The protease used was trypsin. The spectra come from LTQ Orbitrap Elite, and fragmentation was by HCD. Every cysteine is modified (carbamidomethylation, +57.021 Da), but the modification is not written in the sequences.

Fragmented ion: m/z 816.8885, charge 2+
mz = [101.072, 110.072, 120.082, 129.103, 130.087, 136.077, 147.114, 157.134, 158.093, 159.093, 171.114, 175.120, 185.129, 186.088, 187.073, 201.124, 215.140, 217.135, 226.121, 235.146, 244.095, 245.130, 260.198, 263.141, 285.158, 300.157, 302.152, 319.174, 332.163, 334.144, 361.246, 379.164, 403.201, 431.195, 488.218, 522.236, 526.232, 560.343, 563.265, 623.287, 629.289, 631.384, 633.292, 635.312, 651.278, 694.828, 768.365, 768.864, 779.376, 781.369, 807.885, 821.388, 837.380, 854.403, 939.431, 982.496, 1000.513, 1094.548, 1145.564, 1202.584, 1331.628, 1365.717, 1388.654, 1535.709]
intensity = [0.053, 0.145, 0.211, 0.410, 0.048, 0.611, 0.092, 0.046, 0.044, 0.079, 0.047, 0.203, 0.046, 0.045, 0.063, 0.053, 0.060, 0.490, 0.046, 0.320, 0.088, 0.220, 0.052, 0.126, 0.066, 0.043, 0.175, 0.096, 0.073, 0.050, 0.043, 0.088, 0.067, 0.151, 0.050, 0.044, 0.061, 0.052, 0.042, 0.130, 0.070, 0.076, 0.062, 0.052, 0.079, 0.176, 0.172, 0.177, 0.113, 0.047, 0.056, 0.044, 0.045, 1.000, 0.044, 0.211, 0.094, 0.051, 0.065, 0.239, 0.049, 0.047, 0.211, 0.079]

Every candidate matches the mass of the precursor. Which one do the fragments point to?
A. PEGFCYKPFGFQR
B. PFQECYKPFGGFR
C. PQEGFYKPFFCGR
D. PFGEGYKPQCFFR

PFGEGYKPQCFFR, listed as D. b and y ions matched to peaks: 5 for A, 6 for B, 5 for C and 17 for D.

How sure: almost certain
Fragment annotation: 101.07 immonium Q, 120.08 immonium F, 136.08 immonium Y, 158.09 y1-NH3, 175.12 y1, 187.07 int GE, 217.14 a2, 226.12 int PQ, 244.10 int GEG, 245.13 b2, 302.15 b3, 334.14 int FGE, 403.20 a4, 431.20 b4, 488.22 b5, 623.29 a6, 629.29 y4, 651.28 b6, 694.83 y11++, 768.37 y12++, 768.86 y12++ 13C, 779.38 b7, 807.89 p-H2O++, 837.38 y6-NH3, 854.40 y6, 982.50 y7, 1145.56 y8, 1202.58 y9, 1331.63 y10, 1388.65 y11, 1535.71 y12